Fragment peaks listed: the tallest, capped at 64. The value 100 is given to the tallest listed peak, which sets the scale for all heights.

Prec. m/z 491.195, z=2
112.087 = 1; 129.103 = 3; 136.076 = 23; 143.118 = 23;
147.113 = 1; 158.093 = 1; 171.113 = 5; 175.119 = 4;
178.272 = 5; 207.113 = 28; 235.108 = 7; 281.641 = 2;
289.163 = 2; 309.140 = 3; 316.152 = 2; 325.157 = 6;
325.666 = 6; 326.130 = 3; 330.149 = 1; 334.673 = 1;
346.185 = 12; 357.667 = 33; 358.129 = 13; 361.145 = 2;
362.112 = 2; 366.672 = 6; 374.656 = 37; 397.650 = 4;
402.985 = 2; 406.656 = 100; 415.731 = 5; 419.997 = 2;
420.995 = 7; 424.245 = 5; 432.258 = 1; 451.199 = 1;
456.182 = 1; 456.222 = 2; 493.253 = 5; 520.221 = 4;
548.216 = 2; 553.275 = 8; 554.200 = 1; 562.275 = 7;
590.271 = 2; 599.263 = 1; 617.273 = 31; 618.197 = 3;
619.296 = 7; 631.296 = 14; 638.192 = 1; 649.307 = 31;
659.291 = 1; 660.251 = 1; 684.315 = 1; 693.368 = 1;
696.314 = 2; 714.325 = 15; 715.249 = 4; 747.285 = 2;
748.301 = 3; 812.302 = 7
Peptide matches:
  AYSS(ph)FGGGR (confidence 0.98)
Chemical formula: C39H57N12O16P | Monoisotopic mass: 980.3753 Da | Bond coverage: 6 of 8 | Precursor neutral mass: 980.375 Da
Fragment ions: 112.087 -> immonium R-NH3, 136.076 -> immonium Y, 158.093 -> y1-NH3, 175.119 -> y1, 207.113 -> a2, 235.108 -> b2, 281.641 -> y6-H3PO4++, 289.163 -> y3, 325.157 -> y7-H3PO4++, 346.185 -> y4, 493.253 -> y5, 562.275 -> y6-H3PO4, 618.197 -> b5-H2O, 649.307 -> y7-H3PO4, 660.251 -> y6, 747.285 -> y7

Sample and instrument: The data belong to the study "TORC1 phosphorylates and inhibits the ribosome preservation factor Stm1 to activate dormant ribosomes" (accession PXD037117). The study's record names Saccharomyces cerevisiae and Homo sapiens. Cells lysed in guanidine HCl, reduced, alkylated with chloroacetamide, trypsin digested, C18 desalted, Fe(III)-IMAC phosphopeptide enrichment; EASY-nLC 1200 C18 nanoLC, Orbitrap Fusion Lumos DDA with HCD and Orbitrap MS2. The instrument in this experiment was Orbitrap Fusion Lumos.